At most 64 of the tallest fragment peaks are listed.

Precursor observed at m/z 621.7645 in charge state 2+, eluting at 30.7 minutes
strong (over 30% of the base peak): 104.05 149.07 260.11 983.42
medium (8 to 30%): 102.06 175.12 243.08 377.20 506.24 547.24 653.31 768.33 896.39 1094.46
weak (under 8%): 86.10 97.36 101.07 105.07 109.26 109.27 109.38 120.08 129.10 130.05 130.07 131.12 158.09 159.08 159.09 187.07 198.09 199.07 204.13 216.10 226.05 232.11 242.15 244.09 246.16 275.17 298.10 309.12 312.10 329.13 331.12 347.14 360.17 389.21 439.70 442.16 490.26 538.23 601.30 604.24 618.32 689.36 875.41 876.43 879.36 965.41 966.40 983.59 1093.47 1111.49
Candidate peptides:
1) MQSQDFEMAR (prob. 99%)
Formula: C50H79N15O18S2
Calculated mass: 1241.5169 Da
Error: -2.0 ppm
Matched intensity: 76%
Neutral mass: 1241.514 Da
Fragment assignments:
983.42 y8
104.05 immonium M
260.11 b2
653.31 y5
768.33 y6
243.08 b2-NH3
896.39 y7
1094.46 y9-NH3
102.06 immonium E
377.20 y3
547.24 y9-H2O++
175.12 y1
506.24 y4
101.07 immonium Q
246.16 y2
1111.49 y9
347.14 b3
216.10 internal QS
879.36 y7-NH3
966.40 y8-NH3
232.11 a2
965.41 y8-H2O
329.13 b3-H2O
360.17 y3-NH3
331.12 internal SQD
120.08 immonium F
439.70 y7-H2O++
1093.47 y9-H2O
158.09 y1-NH3
198.09 internal QS-H2O
Likely co-fragmented peptide: LQWDQGEEGEAQTNAGK, charge 3, m/z 620.95; its peaks: y2 204.13, b2 242.15, y3 275.17, y4 389.21, y5 490.26, y6 618.32, y7 689.36

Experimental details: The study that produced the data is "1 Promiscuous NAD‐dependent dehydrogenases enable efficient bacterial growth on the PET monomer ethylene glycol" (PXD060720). This sample is of Paracoccus denitrificans SD1 origin. Sample conditions: material: cells. The peptides result from digestion with trypsin. Data were collected with HCD fragmentation on Orbitrap Exploris 480.